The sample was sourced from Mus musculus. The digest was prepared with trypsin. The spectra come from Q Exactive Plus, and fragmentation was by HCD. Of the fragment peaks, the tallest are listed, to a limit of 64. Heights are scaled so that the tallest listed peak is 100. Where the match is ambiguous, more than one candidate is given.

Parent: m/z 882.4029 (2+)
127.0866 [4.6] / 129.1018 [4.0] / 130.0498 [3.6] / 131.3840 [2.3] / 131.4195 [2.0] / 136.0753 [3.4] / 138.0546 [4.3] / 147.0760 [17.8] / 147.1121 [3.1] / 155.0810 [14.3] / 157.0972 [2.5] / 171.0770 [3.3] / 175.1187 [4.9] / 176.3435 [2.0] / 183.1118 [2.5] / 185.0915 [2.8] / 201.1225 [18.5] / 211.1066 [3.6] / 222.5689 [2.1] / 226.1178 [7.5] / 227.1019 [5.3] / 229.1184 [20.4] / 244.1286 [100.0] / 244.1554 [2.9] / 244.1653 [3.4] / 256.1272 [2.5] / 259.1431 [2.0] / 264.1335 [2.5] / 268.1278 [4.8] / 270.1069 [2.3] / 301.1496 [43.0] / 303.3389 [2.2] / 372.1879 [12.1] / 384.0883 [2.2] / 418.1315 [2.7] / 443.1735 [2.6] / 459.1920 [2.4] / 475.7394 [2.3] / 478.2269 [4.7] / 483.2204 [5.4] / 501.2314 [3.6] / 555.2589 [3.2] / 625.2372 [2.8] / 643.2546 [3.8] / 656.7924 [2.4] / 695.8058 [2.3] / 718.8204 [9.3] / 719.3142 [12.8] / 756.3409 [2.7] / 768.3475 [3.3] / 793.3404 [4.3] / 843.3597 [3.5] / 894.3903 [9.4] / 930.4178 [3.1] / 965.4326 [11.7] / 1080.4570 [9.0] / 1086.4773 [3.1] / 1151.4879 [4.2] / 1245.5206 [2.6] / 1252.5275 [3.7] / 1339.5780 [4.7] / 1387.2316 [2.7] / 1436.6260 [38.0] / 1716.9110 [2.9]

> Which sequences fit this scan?
EVVPSTADATWESESR, 90%

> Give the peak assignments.
1436.6260 -> y13; 229.1184 -> b2; 201.1225 -> a2; 965.4326 -> y8; 894.3903 -> y7; 718.8204 -> y13++; 1080.4570 -> y9; 483.2204 -> y8++; 175.1187 -> y1; 1339.5780 -> y12; 478.2269 -> y4; 793.3404 -> y6; 1151.4879 -> y10; 1252.5275 -> y11; 211.1066 -> b2-H2O; 768.3475 -> y14++

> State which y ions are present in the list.
y1, y4, y6, y7, y8, y9, y10, y11, y12, y13 and y14.

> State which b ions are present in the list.
b2.

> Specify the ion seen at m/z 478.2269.
At m/z 478.2269 the ion is y4, which denotes the last 4 residues (SESR), charge 1+.

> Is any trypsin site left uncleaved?
Zero missed sites.